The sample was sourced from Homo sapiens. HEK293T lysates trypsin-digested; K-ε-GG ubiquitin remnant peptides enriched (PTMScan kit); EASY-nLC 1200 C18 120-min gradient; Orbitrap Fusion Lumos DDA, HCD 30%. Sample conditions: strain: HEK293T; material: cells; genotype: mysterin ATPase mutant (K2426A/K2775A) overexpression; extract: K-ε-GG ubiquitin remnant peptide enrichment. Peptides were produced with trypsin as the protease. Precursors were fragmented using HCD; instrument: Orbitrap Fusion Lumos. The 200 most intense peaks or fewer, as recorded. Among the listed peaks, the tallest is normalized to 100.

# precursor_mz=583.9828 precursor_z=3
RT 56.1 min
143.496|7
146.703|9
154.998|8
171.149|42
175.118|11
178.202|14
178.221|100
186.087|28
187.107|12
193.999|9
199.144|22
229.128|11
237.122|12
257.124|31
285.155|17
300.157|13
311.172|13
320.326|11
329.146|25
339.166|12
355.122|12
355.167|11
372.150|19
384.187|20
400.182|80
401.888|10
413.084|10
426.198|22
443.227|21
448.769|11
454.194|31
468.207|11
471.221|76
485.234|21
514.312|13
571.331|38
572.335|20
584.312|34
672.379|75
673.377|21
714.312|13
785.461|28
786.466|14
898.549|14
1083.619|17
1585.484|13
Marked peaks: 175.118 (y1 +R); 514.312 (y3 +PK[GG]); 571.331 (y4 +G); 672.379 (y5 +T); 785.461 (y6 +L); 898.549 (y7 +L); 1083.619 (y9 +AN); 199.144 (b2 +VV); 171.149 (a2); 572.335 (y4 M+1); 673.377 (y5 M+1); 786.466 (y6 M+1)
Plausible peptides:
* VVTYGM[Oxidation]ANLLTGPK[GG]R - almost certain
Modified residues: oxidation on M6 and a diglycine remnant of ubiquitin on K14; Molecular formula: C76H128N22O23S; Calculated monoisotopic mass: 1748.9243 Da; Precursor mass error: +1.3 ppm; Bond coverage: 8 of 14; Protein match: Synaptic vesicle membrane protein VAT-1 homolog (VAT1, Q99536); Protein positions: 282-296; Residues the ladder does not order: T3-M6, A7-N8, P13-K14